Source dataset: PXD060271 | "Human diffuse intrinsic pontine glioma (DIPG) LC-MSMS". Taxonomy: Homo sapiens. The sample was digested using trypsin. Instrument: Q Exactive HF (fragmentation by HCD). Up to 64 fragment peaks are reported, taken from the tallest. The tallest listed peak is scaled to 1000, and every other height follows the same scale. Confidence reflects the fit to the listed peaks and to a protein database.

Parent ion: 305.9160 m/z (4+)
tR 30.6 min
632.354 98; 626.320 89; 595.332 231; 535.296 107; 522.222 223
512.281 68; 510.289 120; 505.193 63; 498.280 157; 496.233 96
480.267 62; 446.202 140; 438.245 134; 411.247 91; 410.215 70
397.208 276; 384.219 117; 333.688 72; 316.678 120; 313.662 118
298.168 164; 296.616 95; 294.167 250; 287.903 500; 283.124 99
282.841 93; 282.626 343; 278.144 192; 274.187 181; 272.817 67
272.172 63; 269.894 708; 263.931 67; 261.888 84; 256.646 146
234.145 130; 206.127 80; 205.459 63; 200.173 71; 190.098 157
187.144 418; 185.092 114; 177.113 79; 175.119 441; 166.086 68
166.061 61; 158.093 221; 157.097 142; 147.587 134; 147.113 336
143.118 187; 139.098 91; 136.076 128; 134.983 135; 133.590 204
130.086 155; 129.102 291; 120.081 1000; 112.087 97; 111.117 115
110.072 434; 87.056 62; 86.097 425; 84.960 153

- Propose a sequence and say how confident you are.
  #1 RHFNAPSHVR | 99%

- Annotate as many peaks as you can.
  immonium N (87.056) | immonium H (110.072) | immonium R-NH3 (112.087) | immonium F (120.081) | b2²⁺ (147.587) | y1-NH3 (158.093) | y1 (175.119) | y3²⁺ (206.127) | y2 (274.187) | b4²⁺ (278.144) | b2 (294.167) | y5²⁺ (298.168) | b5²⁺ (313.662) | y6²⁺ (333.688) | y3 (411.247) | y4-H2O (480.267) | y4 (498.280) | y5 (595.332) | b5 (626.320)

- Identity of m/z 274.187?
  The peak at m/z 274.187 is y2: the last 2 residues (VR), charge 1+.

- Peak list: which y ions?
  y1, y2, y3, y4, y5 and y6.